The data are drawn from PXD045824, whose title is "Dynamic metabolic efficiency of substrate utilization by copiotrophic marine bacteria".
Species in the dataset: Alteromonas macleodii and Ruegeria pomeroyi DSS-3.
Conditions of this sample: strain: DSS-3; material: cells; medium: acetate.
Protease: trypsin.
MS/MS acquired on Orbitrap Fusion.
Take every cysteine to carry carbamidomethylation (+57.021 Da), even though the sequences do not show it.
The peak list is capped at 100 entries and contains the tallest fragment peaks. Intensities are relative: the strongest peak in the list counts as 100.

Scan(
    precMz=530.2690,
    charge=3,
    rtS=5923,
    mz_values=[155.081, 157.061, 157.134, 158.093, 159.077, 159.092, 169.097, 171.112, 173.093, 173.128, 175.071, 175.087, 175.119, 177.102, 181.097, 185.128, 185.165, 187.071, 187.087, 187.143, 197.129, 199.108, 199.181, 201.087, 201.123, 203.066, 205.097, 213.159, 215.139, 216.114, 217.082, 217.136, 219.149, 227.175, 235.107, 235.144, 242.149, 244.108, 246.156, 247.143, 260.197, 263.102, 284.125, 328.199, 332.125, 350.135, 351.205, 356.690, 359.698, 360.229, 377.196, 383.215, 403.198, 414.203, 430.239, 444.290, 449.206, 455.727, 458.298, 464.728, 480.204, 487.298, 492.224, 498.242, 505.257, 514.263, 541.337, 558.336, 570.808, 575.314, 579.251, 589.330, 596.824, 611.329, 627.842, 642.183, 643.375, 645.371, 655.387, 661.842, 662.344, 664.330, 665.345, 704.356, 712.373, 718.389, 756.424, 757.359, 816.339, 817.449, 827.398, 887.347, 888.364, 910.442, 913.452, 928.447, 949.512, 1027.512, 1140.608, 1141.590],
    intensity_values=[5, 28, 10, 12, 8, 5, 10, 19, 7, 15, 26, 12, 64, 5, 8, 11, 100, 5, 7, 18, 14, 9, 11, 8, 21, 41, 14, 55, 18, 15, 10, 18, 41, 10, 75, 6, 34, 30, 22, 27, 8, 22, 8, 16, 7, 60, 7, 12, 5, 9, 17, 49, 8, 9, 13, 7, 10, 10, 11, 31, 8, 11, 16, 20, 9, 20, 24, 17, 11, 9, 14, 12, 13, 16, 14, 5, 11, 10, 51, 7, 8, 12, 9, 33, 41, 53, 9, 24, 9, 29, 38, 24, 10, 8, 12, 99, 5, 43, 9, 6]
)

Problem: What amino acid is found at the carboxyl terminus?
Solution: Residue: arginine (R).

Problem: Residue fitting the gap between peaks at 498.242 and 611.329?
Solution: The gap amounts to 113.087; the matching residue is leucine or isoleucine (L/I) at residue mass 113.084.

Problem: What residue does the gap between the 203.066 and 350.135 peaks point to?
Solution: The spacing of 147.069 matches phenylalanine (F), whose residue mass is 147.068.

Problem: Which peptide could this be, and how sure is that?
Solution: SDFVIVTDTLDHAR - 0.99

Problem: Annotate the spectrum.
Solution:
158.093  y1-NH3
175.071  a2
175.119  y1
203.066  b2
246.156  y2
332.125  b3-H2O
350.135  b3
356.690  y6++
360.229  int(FVI)
383.215  y3
414.203  y7++
449.206  b4
455.727  y8-H2O++
464.728  y8++
498.242  y4
505.257  y9-H2O++
514.263  y9++
570.808  y10++
611.329  y5
712.373  y6
827.398  y7
910.442  y8-H2O
928.447  y8
1027.512  y9
1140.608  y10